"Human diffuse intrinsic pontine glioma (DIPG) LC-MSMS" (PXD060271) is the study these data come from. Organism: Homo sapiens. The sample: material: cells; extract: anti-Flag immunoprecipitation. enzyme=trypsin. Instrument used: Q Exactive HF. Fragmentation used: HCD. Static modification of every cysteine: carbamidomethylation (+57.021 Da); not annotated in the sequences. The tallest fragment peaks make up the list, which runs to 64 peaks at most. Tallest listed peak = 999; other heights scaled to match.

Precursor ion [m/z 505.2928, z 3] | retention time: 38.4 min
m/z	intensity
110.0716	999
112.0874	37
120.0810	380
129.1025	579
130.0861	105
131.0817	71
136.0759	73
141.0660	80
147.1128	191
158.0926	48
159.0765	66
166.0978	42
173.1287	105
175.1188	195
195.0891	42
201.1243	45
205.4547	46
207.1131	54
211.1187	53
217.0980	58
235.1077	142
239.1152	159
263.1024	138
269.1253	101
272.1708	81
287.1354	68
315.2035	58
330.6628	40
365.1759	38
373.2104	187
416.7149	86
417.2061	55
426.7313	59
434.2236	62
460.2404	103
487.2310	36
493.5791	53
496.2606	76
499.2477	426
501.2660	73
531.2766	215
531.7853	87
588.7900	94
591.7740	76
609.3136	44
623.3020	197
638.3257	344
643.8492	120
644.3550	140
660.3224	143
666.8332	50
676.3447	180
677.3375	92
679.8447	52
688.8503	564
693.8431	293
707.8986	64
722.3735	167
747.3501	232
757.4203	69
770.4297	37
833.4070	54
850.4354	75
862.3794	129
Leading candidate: VKSESLIQKPQEK
Confidence in the match: 0.90
Mods: none; Elemental formula: C66H116N18O22; Theoretical neutral mass: 1512.8512 Da; Precursor mass error: +3.6 ppm; Matched intensity: 18%; Bonds covered: 8 of 12; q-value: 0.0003; Neutral mass: 1512.857 Da; Order taken from the database: E4-S5, Q8-K9, P10-E12
Explained peaks:
m/z 129.1025: y1-H2O
m/z 130.0861: y1-NH3
m/z 147.1128: y1
m/z 315.2035: b3
m/z 501.2660: y4
m/z 531.2766: b5
m/z 643.8492: y11++
m/z 644.3550: b6
m/z 707.8986: y12++
m/z 757.4203: y6